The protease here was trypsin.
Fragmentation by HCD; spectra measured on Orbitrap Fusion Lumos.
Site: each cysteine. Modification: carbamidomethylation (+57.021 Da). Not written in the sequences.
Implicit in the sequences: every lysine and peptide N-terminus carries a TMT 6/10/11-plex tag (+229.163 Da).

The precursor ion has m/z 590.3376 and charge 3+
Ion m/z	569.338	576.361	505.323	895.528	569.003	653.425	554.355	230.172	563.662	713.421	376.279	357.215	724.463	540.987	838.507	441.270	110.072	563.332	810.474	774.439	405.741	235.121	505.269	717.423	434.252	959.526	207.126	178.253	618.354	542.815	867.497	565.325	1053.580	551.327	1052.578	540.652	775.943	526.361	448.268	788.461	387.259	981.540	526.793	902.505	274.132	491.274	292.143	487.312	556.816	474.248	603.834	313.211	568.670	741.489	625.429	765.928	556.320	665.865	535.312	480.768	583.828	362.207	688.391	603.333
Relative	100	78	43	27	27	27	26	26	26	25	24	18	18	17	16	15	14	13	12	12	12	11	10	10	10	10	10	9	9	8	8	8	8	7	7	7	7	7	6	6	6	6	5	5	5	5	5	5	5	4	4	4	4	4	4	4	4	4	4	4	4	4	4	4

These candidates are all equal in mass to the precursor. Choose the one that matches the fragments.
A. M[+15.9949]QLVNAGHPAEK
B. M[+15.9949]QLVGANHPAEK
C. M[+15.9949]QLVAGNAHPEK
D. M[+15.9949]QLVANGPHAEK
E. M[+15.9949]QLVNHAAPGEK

D

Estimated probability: 99%
Peak annotations: 110.072 H immonium | 230.172 cleaved tag | 292.143 internal GPH | 357.215 y4^2 | 376.279 y1 | 405.741 y5^2 | 434.252 y6^2 | 441.270 b2-CH4SO | 487.312 y2-H2O | 491.274 y7^2 | 505.269 b2 | 505.323 y2 | 526.793 y8^2 | 554.355 b3-CH4SO | 569.003 p-CH4SO^3 | 576.361 y3 | 618.354 b3 | 653.425 b4-CH4SO | 688.391 y11-NH3^2 | 713.421 y4 | 717.423 b4 | 724.463 b5-CH4SO | 788.461 b5 | 810.474 y5 | 838.507 b6-CH4SO | 867.497 y6 | 895.528 b7-CH4SO | 902.505 b6 | 959.526 b7 | 981.540 y7 | 1052.578 y8 | 1053.580 y8 13C